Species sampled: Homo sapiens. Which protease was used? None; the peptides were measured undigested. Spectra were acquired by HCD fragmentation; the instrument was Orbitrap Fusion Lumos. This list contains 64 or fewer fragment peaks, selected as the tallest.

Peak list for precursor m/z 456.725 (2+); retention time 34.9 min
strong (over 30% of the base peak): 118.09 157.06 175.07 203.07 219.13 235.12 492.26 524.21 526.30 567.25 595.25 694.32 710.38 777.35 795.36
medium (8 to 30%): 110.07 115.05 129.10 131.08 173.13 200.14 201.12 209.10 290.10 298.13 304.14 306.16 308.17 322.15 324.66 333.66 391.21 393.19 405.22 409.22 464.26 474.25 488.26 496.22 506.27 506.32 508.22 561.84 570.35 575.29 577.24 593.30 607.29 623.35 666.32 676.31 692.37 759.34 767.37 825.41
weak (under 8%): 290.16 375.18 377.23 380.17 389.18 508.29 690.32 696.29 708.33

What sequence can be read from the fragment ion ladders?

Charge 2+ and m/z 456.725 put the neutral mass of the precursor at 911.435 Da.

y ions read from the C-terminal end; the starting point is water plus a proton (19.018):
y1 118.09: +99.07 = V
y2 219.13: +101.04 = T
y? 526.30: +307.17 = an unassigned stretch
y? 623.35: +97.05 = P
y? 710.38: +87.03 = S
y? 825.41: +115.03 = D
MH+ minus the last y ion: 87.03 = S

b series, read from the N-terminus, beginning at a proton (1.007):
b2 203.07: +202.06 = possibly A + M, or C + V, or D + S (order not shown)
b3 290.10: +87.03 = S
b5 524.21: +234.11 = possibly A + Y, or F + S, or H + P (order not shown)
b6 595.25: +71.04 = A
b7 694.32: +99.07 = V
b8 795.36: +101.04 = T
From the last b ion to the whole peptide (MH+ - H2O): 99.07 = V

b 524.21 plus y 526.30 differs from the neutral mass plus two protons by 137.06 = H

The peptide comes out as SDSPHAVTV, calculated mass 911.435 Da.

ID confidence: near certain, 99%
Peaks accounted for:
| m/z | ion |
|---|---|
| 118.09 | y1 |
| 219.13 | y2 |
| 526.30 | y5 |
| 623.35 | y6 |
| 710.38 | y7 |
| 825.41 | y8 |
| 203.07 | b2 |
| 290.10 | b3 |
| 524.21 | b5 |
| 595.25 | b6 |
| 298.13 | b6++ |
| 694.32 | b7 |
| 795.36 | b8 |
| 201.12 | y2-H2O |
| 508.29 | y5-H2O |
| 692.37 | y7-H2O |
| 577.24 | b6-H2O |
| 676.31 | b7-H2O |
| 777.35 | b8-H2O |
| 389.18 | b8-H2O++ |
| 175.07 | a2 |
| 496.22 | a5 |
| 567.25 | a6 |
| 666.32 | a7 |
| 767.37 | a8 |
| 209.10 | int(HA) |
| 235.12 | int(PH) |
| 304.14 | int(SPH-H2O) |
| 306.16 | int(PHA) |
| 308.17 | int(HAV) |
| 322.15 | int(SPH) |
| 393.19 | int(SPHA) |
| 405.22 | int(PHAV) |
| 409.22 | int(HAVT) |
| 506.27 | int(PHAVT) |
| 110.07 | imm. H |